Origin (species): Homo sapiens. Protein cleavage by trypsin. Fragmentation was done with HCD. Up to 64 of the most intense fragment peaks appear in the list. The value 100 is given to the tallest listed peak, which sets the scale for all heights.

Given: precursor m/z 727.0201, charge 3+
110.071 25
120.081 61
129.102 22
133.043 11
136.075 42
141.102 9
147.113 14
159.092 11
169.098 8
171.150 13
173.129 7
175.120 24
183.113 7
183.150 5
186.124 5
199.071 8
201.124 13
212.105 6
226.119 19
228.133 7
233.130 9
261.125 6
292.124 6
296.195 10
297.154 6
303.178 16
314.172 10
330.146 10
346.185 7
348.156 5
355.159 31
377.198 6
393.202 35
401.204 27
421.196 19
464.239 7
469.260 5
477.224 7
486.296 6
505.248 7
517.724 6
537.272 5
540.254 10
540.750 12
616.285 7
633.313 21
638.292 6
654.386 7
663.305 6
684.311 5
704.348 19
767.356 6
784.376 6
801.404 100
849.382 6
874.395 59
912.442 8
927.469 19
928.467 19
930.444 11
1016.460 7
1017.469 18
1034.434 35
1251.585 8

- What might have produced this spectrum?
  LSLPQEPYSFSEPAQQAMR (confidence 0.99)

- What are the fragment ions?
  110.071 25 ?
120.081 61 immonium F
129.102 22 ?
133.043 11 ?
136.075 42 immonium Y
141.102 9 internal PA-CO
147.113 14 ?
159.092 11 ?
169.098 8 internal PA
171.150 13 ?
173.129 7 a2
175.120 24 y1
183.113 7 b2-H2O
183.150 5 ?
186.124 5 ?
199.071 8 ?
201.124 13 b2
212.105 6 ?
226.119 19 internal PQ
228.133 7 ?
233.130 9 internal PY-CO
261.125 6 internal PY
292.124 6 ?
296.195 10 b3-H2O
297.154 6 internal PAQ
303.178 16 ?
314.172 10 ?
330.146 10 internal PYS-H2O
346.185 7 ?
348.156 5 internal PYS
355.159 31 internal PQE
377.198 6 y3
393.202 35 ?
401.204 27 y7++
421.196 19 ?
464.239 7 ?
469.260 5 ?
477.224 7 ?
486.296 6 ?
505.248 7 y4
517.724 6 ?
537.272 5 ?
540.254 10 ?
540.750 12 ?
616.285 7 y5-NH3
633.313 21 y5
638.292 6 ?
654.386 7 ?
663.305 6 ?
684.311 5 ?
704.348 19 y6
767.356 6 ?
784.376 6 y7-NH3
801.404 100 y7
849.382 6 ?
874.395 59 ?
912.442 8 y8-H2O
927.469 19 ?
928.467 19 b8
930.444 11 y8
1016.460 7 ?
1017.469 18 y9
1034.434 35 ?
1251.585 8 y11

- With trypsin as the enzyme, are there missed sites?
  Zero missed sites.

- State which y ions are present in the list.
  y1, y3, y4, y5, y6, y7, y8, y9 and y11.